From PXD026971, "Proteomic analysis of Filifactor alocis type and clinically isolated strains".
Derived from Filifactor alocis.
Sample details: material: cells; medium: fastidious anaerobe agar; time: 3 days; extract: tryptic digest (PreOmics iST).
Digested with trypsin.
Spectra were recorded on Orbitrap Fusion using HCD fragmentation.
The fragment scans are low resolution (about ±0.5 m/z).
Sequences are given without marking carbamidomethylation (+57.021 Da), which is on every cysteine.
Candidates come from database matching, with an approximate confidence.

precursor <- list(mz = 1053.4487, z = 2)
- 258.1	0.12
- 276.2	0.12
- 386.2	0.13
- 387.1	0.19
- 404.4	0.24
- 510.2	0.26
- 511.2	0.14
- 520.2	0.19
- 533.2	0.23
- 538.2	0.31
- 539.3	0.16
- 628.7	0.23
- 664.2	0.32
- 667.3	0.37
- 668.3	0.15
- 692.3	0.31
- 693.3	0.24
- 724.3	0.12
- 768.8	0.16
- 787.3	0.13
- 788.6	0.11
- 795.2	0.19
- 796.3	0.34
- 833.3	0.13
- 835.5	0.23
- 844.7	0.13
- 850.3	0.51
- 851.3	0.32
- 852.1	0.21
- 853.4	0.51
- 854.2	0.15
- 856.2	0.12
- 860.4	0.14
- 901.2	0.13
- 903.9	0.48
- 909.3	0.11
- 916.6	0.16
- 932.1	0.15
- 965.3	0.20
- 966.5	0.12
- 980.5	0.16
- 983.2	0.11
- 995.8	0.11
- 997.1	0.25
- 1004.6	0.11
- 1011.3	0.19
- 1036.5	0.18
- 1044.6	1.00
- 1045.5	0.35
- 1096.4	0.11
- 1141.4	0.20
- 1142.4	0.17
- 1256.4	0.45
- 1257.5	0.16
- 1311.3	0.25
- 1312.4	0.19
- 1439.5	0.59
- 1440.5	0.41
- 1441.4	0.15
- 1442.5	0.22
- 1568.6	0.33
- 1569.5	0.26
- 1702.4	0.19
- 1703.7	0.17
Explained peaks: 258.1: y2-H2O; 276.2: y2; 386.2: y3-H2O; 387.1: y3-NH3; 510.2: a5; 520.2: b5-H2O; 533.2: y4; 538.2: b5; 628.7: b12(2+); 664.2: y5; 667.3: b6; 668.3: b6+i; 724.3: b7; 787.3: b14(2+); 795.2: b8; 833.3: y6-NH3; 850.3: y6; 851.3: y6+i; 853.4: y14(2+); 903.9: y15(2+); 965.3: y7; 966.5: y7+i; 980.5: b17(2+); 997.1: y17(2+); 1044.6: p-H2O(2+); 1096.4: y8; 1141.4: b11; 1142.4: b11+i; 1256.4: b12; 1257.5: b12+i; 1439.5: y12; 1440.5: y12+i; 1442.5: b13; 1568.6: y13; 1569.5: y13+i
Best candidate: LGETHEGASQMDWMEQEK (confidence 0.99)
Theoretical neutral mass: 2104.8830 Da; Mass error: -0.1 ppm; Protein's organism: Filifactor alocis